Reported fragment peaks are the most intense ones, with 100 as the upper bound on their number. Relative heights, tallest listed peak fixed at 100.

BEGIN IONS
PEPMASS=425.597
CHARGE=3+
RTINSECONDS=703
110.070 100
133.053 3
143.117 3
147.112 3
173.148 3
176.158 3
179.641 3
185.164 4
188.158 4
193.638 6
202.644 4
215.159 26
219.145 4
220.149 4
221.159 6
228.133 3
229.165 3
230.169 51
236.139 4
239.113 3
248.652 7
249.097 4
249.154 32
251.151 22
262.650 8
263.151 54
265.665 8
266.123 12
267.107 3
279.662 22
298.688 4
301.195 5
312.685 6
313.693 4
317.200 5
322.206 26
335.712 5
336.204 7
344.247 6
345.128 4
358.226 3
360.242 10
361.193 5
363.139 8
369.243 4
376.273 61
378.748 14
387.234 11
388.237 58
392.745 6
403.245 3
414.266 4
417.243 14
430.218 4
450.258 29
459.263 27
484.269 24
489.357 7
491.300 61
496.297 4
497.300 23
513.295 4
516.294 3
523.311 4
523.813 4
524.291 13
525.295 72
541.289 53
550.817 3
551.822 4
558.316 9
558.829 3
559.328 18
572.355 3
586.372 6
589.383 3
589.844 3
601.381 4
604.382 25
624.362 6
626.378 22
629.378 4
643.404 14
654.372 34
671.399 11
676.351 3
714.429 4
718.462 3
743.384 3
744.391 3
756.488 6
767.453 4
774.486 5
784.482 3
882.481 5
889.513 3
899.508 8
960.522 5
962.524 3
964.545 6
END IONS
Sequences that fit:
1. (+229.16)-RDGIIDK(+229.16) | 0.98
Mods: a TMT 6/10/11-plex tag on the N-terminus and a TMT 6/10/11-plex tag on K7
Elemental formula: C50[13C]8H101N13[15N]2O16
Calculated mass: 1273.7760 Da
Matched intensity: 38%
Bond coverage: 6 of 6
Neutral mass: 1273.769 Da
Residues the ladder does not order: none
Fragment ions: [(376.273, "y1"), (491.300, "y2"), (604.382, "y3"), (774.486, "y5"), (889.513, "y6"), (193.638, "b1++"), (251.151, "b2++"), (558.316, "b3"), (279.662, "b3++"), (671.399, "b4"), (336.204, "b4++"), (784.482, "b5"), (392.745, "b5++"), (899.508, "b6"), (450.258, "b6++"), (586.372, "y3-H2O"), (484.269, "b2-NH3"), (541.289, "b3-NH3"), (654.372, "b4-NH3"), (767.453, "b5-NH3"), (882.481, "b6-NH3"), (643.404, "a4"), (756.488, "a5"), (230.169, "intact tag")]

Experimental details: The protease used was trypsin. Acquired with HCD fragmentation.